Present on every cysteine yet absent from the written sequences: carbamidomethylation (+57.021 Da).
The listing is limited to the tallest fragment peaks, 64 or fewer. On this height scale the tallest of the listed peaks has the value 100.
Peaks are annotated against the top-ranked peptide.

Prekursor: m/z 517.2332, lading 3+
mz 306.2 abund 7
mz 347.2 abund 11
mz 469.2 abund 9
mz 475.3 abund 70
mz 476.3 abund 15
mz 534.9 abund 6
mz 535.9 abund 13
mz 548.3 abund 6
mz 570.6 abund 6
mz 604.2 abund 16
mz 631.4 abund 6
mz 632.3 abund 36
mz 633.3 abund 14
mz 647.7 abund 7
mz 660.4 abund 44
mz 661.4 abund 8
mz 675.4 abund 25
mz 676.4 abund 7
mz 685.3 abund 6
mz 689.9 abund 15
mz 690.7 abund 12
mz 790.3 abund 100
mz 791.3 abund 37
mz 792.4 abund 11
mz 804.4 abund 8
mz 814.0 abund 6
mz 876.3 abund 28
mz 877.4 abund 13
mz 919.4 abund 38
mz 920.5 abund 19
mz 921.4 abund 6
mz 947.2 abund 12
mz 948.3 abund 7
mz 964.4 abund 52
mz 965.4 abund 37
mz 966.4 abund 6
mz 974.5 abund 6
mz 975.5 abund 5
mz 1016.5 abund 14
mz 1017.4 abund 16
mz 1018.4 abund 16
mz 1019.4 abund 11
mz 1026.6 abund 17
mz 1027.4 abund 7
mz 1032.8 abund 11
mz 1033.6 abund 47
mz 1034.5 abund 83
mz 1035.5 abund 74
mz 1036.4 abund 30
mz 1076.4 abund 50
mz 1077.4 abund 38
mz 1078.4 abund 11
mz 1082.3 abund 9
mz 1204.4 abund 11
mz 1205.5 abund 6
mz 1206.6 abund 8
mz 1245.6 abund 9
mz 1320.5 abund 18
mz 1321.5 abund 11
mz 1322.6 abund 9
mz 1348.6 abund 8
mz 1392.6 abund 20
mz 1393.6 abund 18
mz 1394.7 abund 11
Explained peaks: z2+ +M(ox)R = 306.2, z3+ +Y = 469.2, z4+ +Y = 632.3, z6+ +DE = 876.3, z8+ +EA = 1076.4, z9+ +K = 1204.4, z10++ +D = 660.4, c3+ +LTD = 347.2, c4+ +K = 475.3, c5+ +E = 604.2, c6+ +A = 675.4, c7+ +D = 790.3, c8+ +E = 919.4, c9+ +Y = 1082.3, c10+ +Y = 1245.6, c11+ +M(ox) = 1392.6
Proposed sequence: LTDKEADEYYM(ox)R (99%)
Modified residues: oxidation on M11
Monoisotopic mass: 1548.6766 Da
Precursor error: +0.7 ppm
Backbone bonds with an ion: 10 of 11
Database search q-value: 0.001
Protein: Protein shisa-6 (Shisa6, Q3UH99)
Protein's organism: Mus musculus
Neutral mass: 1548.678 Da

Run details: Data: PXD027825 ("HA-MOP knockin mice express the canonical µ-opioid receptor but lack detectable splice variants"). The biological source of the sample is Mus musculus. Conditions of this sample: material: brain HA immunoprecipitate, HA-MOP gel band; genotype: HA-MOP knock-in (HA-tagged Oprm1); treatment: etonitazene; dose: 30 µg/kg i.p; time: 30 min; extract: anti-HA immunoprecipitation, in-gel tryptic digest. The protease here was trypsin. Spectra were recorded on LTQ Orbitrap Velos using ETD fragmentation. Fragment tolerance: 0.5 m/z.